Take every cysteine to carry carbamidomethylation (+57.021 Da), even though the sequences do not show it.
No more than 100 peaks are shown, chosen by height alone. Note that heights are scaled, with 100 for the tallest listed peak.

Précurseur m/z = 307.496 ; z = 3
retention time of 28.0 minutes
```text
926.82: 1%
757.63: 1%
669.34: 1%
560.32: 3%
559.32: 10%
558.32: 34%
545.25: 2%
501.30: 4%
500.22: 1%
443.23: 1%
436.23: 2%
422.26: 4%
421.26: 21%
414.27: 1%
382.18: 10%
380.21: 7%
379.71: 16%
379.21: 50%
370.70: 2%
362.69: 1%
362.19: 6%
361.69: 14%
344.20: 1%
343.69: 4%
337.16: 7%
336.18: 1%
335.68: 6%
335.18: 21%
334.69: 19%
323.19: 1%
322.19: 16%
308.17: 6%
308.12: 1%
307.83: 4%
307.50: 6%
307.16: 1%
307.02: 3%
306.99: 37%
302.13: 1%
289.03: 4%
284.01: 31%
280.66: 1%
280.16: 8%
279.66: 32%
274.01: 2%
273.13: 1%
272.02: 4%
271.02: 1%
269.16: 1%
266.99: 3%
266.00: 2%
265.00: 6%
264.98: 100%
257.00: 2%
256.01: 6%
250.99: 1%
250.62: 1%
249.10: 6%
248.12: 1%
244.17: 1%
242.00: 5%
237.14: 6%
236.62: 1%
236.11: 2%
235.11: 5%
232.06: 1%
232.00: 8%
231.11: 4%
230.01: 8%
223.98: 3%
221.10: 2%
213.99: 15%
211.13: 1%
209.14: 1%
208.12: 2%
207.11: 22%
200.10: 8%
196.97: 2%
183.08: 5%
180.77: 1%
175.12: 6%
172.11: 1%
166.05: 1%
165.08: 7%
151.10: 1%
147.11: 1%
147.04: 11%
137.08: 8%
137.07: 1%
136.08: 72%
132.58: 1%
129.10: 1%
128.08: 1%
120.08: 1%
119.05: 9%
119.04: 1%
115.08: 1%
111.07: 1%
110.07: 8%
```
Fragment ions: 136.08 = immonium Y, 379.21 = y6(2+), 558.32 = y4, 279.66 = y4(2+), 207.11 = a2, 335.18 = y5-NH3(2+), 421.26 = y3, 379.71 = y6(2+) iso1, 322.19 = y2, 559.32 = y4 iso1, 280.16 = y4(2+) iso1, 200.10 = int AQ, 110.07 = immonium H, 137.08 = immonium Y iso1, 337.16 = int AQH, 380.21 = y6(2+) iso2, 237.14 = int HV, 175.12 = y1, 335.68 = y5-NH3(2+) iso1, 307.50 = parent(3+), 235.11 = b2, 422.26 = y3 iso1, 307.83 = parent(3+) iso1, 343.69 = y5(2+), 560.32 = y4 iso2, 436.23 = int AQHV, 208.12 = a2 iso1, 236.11 = b2 iso1, 370.70 = y6-NH3(2+), 280.66 = y4(2+) iso2, 323.19 = y2 iso1, 336.18 = y5-NH3(2+) iso2, 211.13 = y3(2+), 669.34 = y5-NH3, 250.62 = b4(2+), 209.14 = int HV-CO, 120.08 = immonium F, 172.11 = int AQ-CO, 111.07 = immonium H iso1
ID: YAQHVFR [confident]
Protein: Recoverin (RCVRN, P35243)
Residues: 65-71
Protein's organism: Homo sapiens
Precursor neutral mass: 919.466 Da

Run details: organism=Homo sapiens. Precursor fragmentation: HCD.